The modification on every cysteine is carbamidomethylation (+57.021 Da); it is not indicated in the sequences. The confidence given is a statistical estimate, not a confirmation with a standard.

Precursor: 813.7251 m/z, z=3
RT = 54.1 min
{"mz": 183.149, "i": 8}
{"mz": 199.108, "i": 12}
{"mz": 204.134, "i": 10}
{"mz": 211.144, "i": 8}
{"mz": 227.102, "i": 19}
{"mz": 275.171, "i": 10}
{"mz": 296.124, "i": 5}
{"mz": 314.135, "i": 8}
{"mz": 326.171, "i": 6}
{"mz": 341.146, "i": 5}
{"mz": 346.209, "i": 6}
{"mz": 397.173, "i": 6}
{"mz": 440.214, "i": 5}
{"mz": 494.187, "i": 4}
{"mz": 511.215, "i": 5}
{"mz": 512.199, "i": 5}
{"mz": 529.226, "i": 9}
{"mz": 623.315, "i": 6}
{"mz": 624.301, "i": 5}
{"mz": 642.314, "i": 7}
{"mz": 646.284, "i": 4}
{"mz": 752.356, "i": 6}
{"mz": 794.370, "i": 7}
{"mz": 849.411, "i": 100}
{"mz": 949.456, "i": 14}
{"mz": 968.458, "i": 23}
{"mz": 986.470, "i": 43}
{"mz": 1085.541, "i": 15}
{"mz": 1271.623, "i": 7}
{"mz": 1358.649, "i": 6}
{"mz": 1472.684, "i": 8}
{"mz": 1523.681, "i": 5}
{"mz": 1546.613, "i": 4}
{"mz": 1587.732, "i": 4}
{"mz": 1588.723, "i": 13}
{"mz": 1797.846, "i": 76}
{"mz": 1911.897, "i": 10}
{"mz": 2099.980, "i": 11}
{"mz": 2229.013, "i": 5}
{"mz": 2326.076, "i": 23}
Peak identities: 183.149 (a2); 199.108 (int(PE-CO)); 204.134 (y2); 211.144 (b2); 227.102 (int(PE)); 275.171 (y3); 296.124 (int(PES-H2O)); 314.135 (int(PES)); 326.171 (int(PLD)); 341.146 (int(PEN)); 346.209 (y4); 440.214 (int(NPLD)); 529.226 (int(PESTN)); 623.315 (y6); 624.301 (b6-H2O); 642.314 (b6); 646.284 (int(PENYAA)); 752.356 (y7); 794.370 (y14++); 849.411 (y8); 949.456 (b9-H2O); 968.458 (y9-H2O); 986.470 (y9); 1085.541 (y10); 1271.623 (y11); 1358.649 (y12); 1472.684 (y13); 1587.732 (y14); 1797.846 (y16); 1911.897 (y17); 2099.980 (y19); 2229.013 (y20); 2326.076 (y21)
Suggested sequence: IPESTNPLDNSWVHPENYAAGK
Match confidence: secure, 99%
PTMs: none
Calculated mass: 2438.1503 Da
Matched intensity: 92%
Cleavages seen: 17 of 21
Protein match: RNA-binding transcriptional accessory protein (FUT82_00330, A0A0B7GXM5)
Measured neutral mass: 2438.153 Da

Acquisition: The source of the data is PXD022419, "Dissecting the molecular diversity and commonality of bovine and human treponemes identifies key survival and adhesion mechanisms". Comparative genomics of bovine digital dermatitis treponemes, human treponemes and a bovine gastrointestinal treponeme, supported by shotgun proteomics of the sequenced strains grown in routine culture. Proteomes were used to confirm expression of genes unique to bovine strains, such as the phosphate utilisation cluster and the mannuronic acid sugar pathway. Sample details: organism: Treponema phagedenis; material: cell pellet. Enzyme: trypsin. Which instrument? Q Exactive.